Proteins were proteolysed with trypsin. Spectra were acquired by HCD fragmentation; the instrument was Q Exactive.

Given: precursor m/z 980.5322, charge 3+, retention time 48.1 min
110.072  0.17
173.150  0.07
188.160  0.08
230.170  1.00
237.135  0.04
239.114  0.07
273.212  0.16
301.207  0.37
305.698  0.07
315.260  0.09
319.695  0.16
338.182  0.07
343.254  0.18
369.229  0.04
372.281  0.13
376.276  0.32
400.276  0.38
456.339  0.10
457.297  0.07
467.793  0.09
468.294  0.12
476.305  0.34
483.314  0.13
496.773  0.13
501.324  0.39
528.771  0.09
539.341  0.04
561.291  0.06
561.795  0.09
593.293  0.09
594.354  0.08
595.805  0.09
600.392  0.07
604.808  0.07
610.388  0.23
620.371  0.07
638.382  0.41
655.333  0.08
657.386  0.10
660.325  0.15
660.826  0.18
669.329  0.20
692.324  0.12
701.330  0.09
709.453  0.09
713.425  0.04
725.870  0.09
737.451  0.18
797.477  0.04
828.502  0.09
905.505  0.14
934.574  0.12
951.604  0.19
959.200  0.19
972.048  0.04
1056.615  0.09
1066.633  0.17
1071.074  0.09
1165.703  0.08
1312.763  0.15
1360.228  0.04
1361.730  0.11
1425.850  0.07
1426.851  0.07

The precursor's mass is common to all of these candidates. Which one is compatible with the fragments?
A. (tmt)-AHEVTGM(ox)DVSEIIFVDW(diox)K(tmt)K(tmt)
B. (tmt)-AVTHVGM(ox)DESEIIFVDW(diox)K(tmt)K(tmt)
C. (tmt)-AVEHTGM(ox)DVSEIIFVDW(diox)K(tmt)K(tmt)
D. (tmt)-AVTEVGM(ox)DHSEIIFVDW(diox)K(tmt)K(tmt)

B = (tmt)-AVTHVGM(ox)DESEIIFVDW(diox)K(tmt)K(tmt).

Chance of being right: 0.90
Peak annotations:
110.072 → immonium H
230.170 → tag ion
237.135 → internal HV
239.114 → internal TH
273.212 → a1
301.207 → b1
319.695 → b4++
338.182 → internal VTH
369.229 → b5++
372.281 → a2
376.276 → y1
400.276 → b2
467.793 → y3-NH3++
476.305 → y3++
483.314 → b3-H2O
501.324 → b3
528.771 → b8++
593.293 → b9++
610.388 → a4
620.371 → b4-H2O
638.382 → b4
692.324 → b11-H2O++
701.330 → b11++
709.453 → a5
713.425 → y7++
737.451 → b5
934.574 → y3-NH3
951.604 → y3
959.200 → parent-CH4SO+++
1066.633 → y4
1165.703 → y5
1312.763 → y6
1425.850 → y7
1426.851 → y7 iso1